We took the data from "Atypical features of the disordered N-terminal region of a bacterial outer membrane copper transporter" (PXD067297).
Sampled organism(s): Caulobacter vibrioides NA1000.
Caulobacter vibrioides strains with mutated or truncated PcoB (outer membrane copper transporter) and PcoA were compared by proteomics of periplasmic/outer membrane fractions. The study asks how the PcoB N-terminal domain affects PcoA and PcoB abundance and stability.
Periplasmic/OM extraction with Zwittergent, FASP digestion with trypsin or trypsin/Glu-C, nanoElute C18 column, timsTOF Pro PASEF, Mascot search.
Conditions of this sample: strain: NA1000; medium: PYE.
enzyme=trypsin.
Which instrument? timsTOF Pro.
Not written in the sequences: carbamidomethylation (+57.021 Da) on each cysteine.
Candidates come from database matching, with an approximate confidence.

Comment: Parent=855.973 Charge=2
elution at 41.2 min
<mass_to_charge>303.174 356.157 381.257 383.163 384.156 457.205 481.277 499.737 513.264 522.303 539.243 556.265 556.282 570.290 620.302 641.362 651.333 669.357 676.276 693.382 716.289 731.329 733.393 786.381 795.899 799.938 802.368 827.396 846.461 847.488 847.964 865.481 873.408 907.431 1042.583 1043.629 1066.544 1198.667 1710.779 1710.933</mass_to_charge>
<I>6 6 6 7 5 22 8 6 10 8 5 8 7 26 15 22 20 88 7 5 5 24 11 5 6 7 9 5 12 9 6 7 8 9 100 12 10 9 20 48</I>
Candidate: VIDGQGVPVLLTDTGAR - probable
Elemental formula: C74H127N21O25
Monoisotopic mass: 1709.9312 Da
Explained intensity: 61%
Cleavages seen: 7 of 16
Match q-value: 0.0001
Protein match: TonB-dependent receptor (CCNA_00185, A0A0H3C662)
Protein positions: 507-523
Organism: Caulobacter vibrioides
Residues whose order the peaks leave open: V1-Q5, P8-V9, T12-T14, G15-R17
Assignments: 1042.583 [y10] | 669.357 [b7] | 1710.933 [precursor] | 570.290 [b6] | 641.362 [a7] | 651.333 [b7-H2O] | 620.302 [y6] | 846.461 [y8] | 733.393 [y7] | 513.264 [b5] | 1198.667 [y12] | 865.481 [b9] | 303.174 [y3]